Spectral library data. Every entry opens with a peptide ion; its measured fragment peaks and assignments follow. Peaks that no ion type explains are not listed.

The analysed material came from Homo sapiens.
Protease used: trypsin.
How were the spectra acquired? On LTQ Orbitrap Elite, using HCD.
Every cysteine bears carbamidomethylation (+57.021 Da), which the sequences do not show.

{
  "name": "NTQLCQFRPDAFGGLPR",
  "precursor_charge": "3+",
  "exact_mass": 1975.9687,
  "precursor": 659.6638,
  "masses": [120.080,175.118,188.104,198.087,212.103,216.098,230.113,255.145,326.147,457.244,524.749,543.292,616.829,672.347,680.857,717.401,760.873,817.414,872.933,881.446,929.477,1048.492],
  "heights": [8,11,22,7,35,11,57,14,7,7,13,17,28,11,26,17,100,83,20,50,26,64],
  "annotation": ["F immonium","y1","a2","b2-H2O","int TQ-H2O","b2","int TQ","y2-NH3","b3-H2O","b4","b8^2","y10^2","y11^2","y12-NH3^2","y12^2","y7","y13^2","y14^2","y15-NH3^2","y15^2","y9","b8"]
}
Est. probability: 0.99